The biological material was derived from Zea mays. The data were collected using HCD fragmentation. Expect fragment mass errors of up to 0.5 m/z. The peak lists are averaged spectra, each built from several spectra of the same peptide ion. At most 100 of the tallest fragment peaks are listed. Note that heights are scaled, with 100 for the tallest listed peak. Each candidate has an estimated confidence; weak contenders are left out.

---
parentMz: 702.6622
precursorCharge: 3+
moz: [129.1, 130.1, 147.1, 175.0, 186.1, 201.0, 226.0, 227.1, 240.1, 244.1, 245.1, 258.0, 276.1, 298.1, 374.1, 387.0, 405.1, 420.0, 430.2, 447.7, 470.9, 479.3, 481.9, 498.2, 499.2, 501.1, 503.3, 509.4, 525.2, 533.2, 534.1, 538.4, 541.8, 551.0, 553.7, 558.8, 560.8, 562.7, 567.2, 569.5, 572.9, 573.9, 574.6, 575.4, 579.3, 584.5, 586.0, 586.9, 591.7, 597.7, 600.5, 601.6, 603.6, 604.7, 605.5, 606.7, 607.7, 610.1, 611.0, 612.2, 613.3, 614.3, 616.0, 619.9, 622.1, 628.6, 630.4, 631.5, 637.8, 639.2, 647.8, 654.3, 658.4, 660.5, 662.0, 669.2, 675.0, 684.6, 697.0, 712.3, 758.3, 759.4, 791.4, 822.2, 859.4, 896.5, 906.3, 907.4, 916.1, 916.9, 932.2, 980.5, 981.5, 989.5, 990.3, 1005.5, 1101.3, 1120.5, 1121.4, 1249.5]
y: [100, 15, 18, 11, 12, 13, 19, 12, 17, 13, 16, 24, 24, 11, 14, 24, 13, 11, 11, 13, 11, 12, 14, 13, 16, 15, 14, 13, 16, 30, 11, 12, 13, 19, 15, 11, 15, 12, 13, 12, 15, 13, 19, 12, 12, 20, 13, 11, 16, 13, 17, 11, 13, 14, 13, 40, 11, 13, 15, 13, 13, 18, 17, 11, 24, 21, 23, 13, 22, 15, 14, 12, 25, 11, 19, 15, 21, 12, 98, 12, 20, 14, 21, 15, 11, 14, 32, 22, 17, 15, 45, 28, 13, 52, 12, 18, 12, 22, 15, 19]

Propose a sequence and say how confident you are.
* KDAEEGKVEDVDEEKEEK [almost certain, 99%]

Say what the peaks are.
129.1: y(1)-H2O+; 147.1: y(1)+; 244.1: b(2)+; 276.1: y(2)+; 298.1: b(3)-NH3+; 405.1: y(3)+; 533.2: y(4)+; 534.1: y(4)+ 13C; 560.8: y(9)++; 658.4: b(12)++; 675.0: y(11)++; 697.0: p-H2O+++; 758.3: b(7)+; 791.4: y(6)+; 896.5: y(15)++; 906.3: y(7)+; 907.4: y(7)+ 13C; 916.1: b(16)++; 932.2: y(16)++; 980.5: b(17)++ or y(17)-H2O++; 989.5: y(17)++; 1005.5: y(8)+; 1120.5: y(9)+; 1121.4: y(9)+ 13C; 1249.5: y(10)+

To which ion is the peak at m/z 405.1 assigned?
The peak at m/z 405.1 is y(3)+: the last 3 residues (EEK), charge 1+.